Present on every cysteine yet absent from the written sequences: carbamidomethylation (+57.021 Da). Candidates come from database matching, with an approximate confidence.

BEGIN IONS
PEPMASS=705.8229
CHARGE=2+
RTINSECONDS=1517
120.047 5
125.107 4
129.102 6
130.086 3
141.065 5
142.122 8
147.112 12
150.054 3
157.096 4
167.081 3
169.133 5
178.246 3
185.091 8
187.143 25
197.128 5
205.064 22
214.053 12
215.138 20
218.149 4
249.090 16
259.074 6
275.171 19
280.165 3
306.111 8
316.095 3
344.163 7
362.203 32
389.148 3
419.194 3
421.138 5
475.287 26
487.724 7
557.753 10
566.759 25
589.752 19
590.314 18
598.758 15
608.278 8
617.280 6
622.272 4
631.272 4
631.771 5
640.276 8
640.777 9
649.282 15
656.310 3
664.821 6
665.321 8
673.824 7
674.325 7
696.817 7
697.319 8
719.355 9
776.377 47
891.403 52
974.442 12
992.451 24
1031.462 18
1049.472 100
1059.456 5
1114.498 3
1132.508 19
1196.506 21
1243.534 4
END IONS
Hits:
- LTM(+15.99)GTDGEDLSGAK	99%
PTMs: oxidation on M3
Calculated monoisotopic mass: 1409.6344 Da
Precursor error: -2.3 ppm
Bond coverage: 13 of 13
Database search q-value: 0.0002
Measured neutral mass: 1409.631 Da
Assignments: 129.102 [y1-H2O+]; 130.086 [y1-NH3+]; 147.112 [y1+]; 187.143 [a2+]; 197.128 [b2-H2O+]; 205.064 [int M(+15.99)G]; 215.138 [b2+]; 218.149 [y2+]; 249.090 [int TM(+15.99)]; 275.171 [y3+]; 306.111 [int TM(+15.99)G]; 344.163 [b3-H2O+]; 362.203 [y4+]; 419.194 [b4+]; 421.138 [int M(+15.99)GTD]; 475.287 [y5+]; 487.724 [y10-H2O++]; 566.759 [y12-CH4SO++]; 589.752 [y12-H2O++]; 590.314 [y6+]; 598.758 [y12++]; 617.280 [y13-CH4SO++]; 640.276 [y13-H2O++]; 640.777 [y13-H2O++ isotope]; 649.282 [y13++]; 673.824 [precursor-CH4SO++]; 674.325 [precursor-CH4SO++ isotope]; 696.817 [precursor-H2O++]; 697.319 [precursor-H2O++ isotope]; 719.355 [y7+]; 776.377 [y8+]; 891.403 [y9+]; 974.442 [y10-H2O+]; 992.451 [y10+]; 1031.462 [y11-H2O+]; 1049.472 [y11+]; 1132.508 [y12-CH4SO+]; 1196.506 [y12+]

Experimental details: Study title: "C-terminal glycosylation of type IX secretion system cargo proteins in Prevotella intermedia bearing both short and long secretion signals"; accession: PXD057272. Origin (species): Prevotella intermedia ATCC 25611 = DSM 20706. Proteins were subjected to digestion with trypsin. Run on Orbitrap Fusion Lumos, fragmented with HCD.